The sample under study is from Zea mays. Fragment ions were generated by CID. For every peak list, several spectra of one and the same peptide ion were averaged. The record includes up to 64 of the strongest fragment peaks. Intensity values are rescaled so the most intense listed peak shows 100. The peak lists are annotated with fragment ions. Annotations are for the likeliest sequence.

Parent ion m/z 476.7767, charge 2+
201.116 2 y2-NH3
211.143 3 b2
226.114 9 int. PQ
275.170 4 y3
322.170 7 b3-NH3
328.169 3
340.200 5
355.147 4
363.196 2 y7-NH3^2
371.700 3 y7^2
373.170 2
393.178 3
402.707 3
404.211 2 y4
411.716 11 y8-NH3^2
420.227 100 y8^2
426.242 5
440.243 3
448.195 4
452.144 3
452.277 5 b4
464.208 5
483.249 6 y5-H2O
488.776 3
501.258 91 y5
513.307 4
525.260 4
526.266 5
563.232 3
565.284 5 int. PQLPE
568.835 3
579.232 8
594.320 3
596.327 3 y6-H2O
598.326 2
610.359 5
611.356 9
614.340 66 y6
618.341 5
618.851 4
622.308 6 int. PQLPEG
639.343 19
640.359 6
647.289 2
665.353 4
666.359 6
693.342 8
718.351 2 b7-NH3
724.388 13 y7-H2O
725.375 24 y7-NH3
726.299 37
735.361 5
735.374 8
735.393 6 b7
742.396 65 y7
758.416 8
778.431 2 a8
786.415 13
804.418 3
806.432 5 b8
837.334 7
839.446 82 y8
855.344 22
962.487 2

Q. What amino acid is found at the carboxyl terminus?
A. Lysine, i.e. K.

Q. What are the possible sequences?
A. IPQLPEGAK
Estimated confidence: confident, 99%
Competing matches: none found

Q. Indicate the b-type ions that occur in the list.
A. b2, b4, b7 and b8.

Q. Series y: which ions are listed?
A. y3, y4, y5, y6, y7 and y8.

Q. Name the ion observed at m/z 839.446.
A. The peak at m/z 839.446 is y8: the last 8 residues (PQLPEGAK), charge 1+.

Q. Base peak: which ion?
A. That peak, m/z 420.227, is y8^2: the last 8 residues (PQLPEGAK), charge 2+.